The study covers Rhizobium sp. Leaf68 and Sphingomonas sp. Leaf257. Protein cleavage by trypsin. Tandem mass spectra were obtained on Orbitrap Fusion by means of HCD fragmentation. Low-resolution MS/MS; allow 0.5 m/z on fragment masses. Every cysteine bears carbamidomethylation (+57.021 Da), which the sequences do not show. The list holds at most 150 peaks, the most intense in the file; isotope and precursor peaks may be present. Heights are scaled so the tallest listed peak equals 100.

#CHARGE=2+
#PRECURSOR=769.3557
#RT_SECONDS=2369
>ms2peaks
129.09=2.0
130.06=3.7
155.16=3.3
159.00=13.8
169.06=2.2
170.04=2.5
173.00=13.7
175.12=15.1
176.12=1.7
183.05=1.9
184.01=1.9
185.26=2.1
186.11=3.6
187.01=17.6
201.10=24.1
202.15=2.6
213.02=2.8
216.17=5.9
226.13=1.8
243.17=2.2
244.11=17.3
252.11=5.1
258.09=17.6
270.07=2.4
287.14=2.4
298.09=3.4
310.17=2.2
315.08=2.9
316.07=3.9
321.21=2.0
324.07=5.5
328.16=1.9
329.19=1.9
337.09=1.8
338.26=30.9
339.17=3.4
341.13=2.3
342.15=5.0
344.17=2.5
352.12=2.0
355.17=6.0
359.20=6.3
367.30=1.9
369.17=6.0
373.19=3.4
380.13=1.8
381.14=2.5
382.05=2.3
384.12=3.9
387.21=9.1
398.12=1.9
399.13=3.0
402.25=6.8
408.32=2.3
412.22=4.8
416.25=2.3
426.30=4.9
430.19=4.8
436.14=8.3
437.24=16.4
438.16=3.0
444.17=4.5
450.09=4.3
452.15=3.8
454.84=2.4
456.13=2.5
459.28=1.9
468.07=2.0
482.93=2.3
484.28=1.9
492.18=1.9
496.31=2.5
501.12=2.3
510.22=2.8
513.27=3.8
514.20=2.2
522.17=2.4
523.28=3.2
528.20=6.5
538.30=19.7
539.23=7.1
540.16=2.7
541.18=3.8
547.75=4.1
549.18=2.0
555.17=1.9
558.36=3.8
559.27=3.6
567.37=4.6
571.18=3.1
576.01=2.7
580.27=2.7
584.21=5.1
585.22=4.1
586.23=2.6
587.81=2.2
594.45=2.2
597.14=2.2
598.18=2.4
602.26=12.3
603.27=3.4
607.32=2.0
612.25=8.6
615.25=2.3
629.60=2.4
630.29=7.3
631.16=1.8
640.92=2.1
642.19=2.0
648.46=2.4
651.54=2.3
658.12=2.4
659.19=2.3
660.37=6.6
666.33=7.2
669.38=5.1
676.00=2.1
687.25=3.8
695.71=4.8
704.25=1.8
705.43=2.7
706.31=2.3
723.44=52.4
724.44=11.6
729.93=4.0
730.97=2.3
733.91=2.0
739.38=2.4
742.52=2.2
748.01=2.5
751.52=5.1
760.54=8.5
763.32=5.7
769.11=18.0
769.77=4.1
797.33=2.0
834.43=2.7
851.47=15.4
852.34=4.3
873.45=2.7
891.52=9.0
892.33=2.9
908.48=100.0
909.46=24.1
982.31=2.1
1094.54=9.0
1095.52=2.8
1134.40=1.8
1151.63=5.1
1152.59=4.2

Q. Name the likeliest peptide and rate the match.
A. AEGEGWGQGQTVYR [0.99]

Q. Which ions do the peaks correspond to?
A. 159.00 immonium W | 173.00 a2 | 175.12 y1 | 201.10 b2 | 258.09 b3 | 338.26 y2 | 359.20 a4 | 369.17 b4-H2O | 387.21 b4 | 437.24 y3 | 438.16 y3 isotope | 444.17 b5 | 538.30 y4 | 539.23 y4 isotope | 602.26 a6 | 612.25 b6-H2O | 630.29 b6 | 631.16 b6 isotope | 666.33 y5 | 687.25 b7 | 705.43 y6-H2O | 723.44 y6 | 724.44 y6 isotope | 760.54 p-H2O++ | 797.33 b8-H2O | 834.43 y7-NH3 | 851.47 y7 | 852.34 y7 isotope | 891.52 y8-NH3 | 892.33 y8-NH3 isotope | 908.48 y8 | 909.46 y8 isotope | 1094.54 y9 | 1095.52 y9 isotope | 1151.63 y10 | 1152.59 y10 isotope

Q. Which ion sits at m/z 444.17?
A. The peak at m/z 444.17 is the ion b5, which here means the first 5 residues (AEGEG), charge 1+.

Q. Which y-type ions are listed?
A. y1, y2, y3, y4, y5, y6, y7, y8, y9 and y10.

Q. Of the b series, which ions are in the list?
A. b2, b3, b4, b5, b6 and b7.

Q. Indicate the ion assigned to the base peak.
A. The identity of the m/z 908.48 peak is y8: the last 8 residues (GQGQTVYR), charge 1+.